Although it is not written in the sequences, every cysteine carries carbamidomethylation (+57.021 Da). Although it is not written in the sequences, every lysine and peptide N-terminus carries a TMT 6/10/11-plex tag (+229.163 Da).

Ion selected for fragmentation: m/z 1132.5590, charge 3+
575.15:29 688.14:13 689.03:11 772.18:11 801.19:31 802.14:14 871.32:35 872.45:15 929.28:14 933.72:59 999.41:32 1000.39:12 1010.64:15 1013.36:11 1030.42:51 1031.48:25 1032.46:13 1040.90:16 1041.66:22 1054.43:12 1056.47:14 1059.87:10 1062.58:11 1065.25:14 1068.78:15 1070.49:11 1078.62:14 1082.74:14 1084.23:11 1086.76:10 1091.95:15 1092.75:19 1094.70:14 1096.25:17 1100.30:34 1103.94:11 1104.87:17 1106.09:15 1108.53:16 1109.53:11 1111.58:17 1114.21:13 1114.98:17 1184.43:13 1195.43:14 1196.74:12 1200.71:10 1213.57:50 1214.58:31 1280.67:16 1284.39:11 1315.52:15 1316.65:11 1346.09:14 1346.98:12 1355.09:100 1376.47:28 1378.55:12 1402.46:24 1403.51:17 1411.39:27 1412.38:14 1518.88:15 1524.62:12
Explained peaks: 575.15 = y5 | 688.14 = y6 | 801.19 = y7 | 929.28 = y8 | 1030.42 = y9 | 1315.52 = y12 | 1402.46 = y13 | 1010.64 = y18++ | 1091.95 = y19++ | 772.18 = b5 | 871.32 = b6 | 999.41 = b8 | 1100.30 = b9 | 1213.57 = b10 | 1376.47 = b11 | 933.72 = b15++ | 1040.90 = b17++ | 1355.09 = b23++ | 1411.39 = b24++ | 1518.88 = b26++ | 1013.36 = y9-NH3 | 1195.43 = b10-H2O | 802.14 = y7 iso1 | 872.45 = b6 iso1 | 1000.39 = b8 iso1 | 1031.48 = y9 iso1 | 1214.58 = b10 iso1 | 1316.65 = y12 iso1 | 1403.51 = y13 iso1
Putative IDs:
1. EGDQIVGATIYFDNLQSGEVTQLLNTM(ox)GH, 99%
Calculated monoisotopic mass: 3394.6554 Da
Precursor error: -0.1 ppm
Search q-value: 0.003
Measured neutral mass: 3394.655 Da

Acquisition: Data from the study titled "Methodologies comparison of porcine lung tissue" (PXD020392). organism=Sus scrofa domesticus. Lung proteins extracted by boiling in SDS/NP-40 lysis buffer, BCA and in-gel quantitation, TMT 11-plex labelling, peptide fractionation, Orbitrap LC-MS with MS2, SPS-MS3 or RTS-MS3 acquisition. Experimental condition: material: lung tissue; tmt mix: control and hydrogen sulfide inhalation lung samples; fraction: fraction 4. Proteolysis: trypsin. Spectra were acquired by CID fragmentation; the instrument was Orbitrap Fusion Lumos. Fragment tolerance: 0.5 m/z.